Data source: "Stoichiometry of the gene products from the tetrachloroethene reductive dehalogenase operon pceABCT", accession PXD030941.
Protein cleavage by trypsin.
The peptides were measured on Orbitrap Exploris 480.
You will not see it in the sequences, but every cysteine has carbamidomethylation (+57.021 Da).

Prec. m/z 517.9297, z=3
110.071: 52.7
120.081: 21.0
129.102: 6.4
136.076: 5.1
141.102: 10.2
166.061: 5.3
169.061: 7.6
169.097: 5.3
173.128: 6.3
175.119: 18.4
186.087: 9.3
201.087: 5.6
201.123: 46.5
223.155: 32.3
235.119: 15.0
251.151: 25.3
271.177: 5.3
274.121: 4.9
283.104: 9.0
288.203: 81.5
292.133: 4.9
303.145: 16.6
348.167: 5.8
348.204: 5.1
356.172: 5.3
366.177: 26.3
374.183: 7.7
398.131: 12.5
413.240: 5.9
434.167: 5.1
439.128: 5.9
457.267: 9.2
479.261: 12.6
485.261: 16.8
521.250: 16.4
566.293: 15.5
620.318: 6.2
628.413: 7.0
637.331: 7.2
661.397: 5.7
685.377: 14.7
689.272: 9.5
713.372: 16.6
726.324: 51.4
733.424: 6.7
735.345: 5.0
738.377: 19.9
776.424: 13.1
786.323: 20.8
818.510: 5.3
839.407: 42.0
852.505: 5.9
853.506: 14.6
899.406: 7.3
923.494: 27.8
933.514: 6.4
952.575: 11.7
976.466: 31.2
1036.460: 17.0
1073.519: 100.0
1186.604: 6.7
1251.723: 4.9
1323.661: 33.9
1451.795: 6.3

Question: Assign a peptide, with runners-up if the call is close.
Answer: {"DIHIPHLCYDIR": 0.99}

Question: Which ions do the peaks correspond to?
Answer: 1073.519 y8, 288.203 y2, 110.071 Imm-H, 726.324 y5, 201.123 a2, 839.407 y6, 1323.661 y10, 223.155 int. IH-28, 976.466 y7, 366.177 b3, 251.151 int. IH, 786.323 int. PHLCYD, 175.119 y1, 485.261 int. HIPH, 713.372 b6, 566.293 y4, 235.119 int. PH, 685.377 a6, 479.261 b4, 1186.604 y9, 439.128 int. CYD, 348.167 b3-18, 271.177 y2-17, 136.076 Imm-Y, 348.204 int. HIP, 274.121 int. LC

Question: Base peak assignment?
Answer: Peak m/z 1073.519 -> y8: the last 8 residues (PHLCYDIR), charge 1+.